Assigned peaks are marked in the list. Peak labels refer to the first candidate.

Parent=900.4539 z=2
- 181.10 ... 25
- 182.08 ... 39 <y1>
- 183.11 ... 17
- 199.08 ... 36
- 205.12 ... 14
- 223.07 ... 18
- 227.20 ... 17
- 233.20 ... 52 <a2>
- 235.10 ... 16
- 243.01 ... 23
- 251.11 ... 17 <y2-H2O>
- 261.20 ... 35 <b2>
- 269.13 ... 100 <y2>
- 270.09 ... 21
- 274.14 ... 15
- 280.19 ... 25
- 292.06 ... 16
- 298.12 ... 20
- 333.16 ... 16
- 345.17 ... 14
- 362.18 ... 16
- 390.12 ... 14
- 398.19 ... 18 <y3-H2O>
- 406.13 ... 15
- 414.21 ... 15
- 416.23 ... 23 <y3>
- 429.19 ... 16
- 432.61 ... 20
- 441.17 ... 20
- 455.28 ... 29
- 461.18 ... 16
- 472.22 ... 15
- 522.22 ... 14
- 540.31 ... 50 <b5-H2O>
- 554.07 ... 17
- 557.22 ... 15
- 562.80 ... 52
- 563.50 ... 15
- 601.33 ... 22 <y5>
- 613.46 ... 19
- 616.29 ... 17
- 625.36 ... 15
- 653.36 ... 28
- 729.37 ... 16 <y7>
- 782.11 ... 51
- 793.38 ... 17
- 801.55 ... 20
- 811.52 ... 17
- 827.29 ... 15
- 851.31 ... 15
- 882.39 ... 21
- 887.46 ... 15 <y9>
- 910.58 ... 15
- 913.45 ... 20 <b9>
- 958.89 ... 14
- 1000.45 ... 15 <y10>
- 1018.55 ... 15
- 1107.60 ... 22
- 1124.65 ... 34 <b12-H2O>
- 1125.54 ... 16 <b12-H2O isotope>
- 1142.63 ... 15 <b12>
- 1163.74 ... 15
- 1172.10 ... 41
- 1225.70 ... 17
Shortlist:
- FLPTVGGQLGTAGQGFSY	99%
Formula: C83H122N20O25; Error: +2.4 ppm; Matched intensity: 34%; Bonds covered: 9 of 17; Protein's organism: Homo sapiens; Termini: one end was not made by the enzyme; Stretches of unproven order: F1-L2, P3-Q8, G10-T11, Q14-G15

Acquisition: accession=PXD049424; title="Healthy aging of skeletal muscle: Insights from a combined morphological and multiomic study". The sample material stems from Homo sapiens. Recorded for this sample: material: skeletal muscle biopsy; clinical group: healthy (no neuromuscular disorder); extract: whole tissue protein lysate, tryptic digest. Digested with trypsin. Setup: Orbitrap Fusion Lumos, HCD. Fragment tolerance: 0.5 m/z.